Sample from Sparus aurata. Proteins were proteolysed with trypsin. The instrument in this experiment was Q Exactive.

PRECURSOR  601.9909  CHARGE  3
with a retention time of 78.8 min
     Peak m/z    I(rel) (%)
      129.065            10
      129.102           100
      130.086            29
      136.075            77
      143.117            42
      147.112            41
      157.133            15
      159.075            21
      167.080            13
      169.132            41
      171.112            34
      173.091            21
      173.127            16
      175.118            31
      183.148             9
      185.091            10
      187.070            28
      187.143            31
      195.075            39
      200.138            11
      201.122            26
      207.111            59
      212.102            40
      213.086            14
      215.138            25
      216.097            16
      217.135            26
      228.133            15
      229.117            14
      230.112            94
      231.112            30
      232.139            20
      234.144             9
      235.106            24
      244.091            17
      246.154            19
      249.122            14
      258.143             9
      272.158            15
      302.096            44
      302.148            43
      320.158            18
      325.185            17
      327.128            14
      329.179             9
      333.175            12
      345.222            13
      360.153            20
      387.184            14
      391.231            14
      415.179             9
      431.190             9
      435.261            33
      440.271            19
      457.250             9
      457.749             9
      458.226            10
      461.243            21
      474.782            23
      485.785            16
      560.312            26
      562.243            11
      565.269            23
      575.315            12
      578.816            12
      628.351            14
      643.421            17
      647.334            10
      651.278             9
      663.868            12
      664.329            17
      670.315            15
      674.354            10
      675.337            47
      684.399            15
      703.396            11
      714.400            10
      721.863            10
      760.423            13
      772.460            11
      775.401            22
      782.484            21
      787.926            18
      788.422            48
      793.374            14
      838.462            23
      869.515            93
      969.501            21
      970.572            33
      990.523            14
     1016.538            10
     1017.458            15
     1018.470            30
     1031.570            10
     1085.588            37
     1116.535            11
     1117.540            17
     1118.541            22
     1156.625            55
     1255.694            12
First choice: TQFTAVADTPENLRLK
ID confidence: almost certain
Modifications: none; Theoretical neutral mass: 1802.9527 Da; Precursor error: -1.0 ppm; Cleavages seen: 10 of 15; Source protein: LIM and SH3 domain protein 1 (LASP1, A0A671W8L0); Residues: 60-75; Organism: Sparus aurata
Peak annotations: 147.11 is y1, 643.42 is y5, 772.46 is y6, 869.52 is y7, 435.26 is y7++, 485.79 is y8++, 1085.59 is y9, 1156.63 is y10, 578.82 is y10++, 1255.69 is y11, 628.35 is y11++, 663.87 is y12++, 787.93 is y14++, 230.11 is b2, 129.10 is y1-H2O, 130.09 is y1-NH3, 200.14 is y3-NH3++, 212.10 is b2-H2O, 213.09 is b2-NH3, 360.15 is b3-NH3, 272.16 is int(TAV), 302.15 is int(FTA-H2O), 320.16 is int(FTA), 387.18 is int(VADT)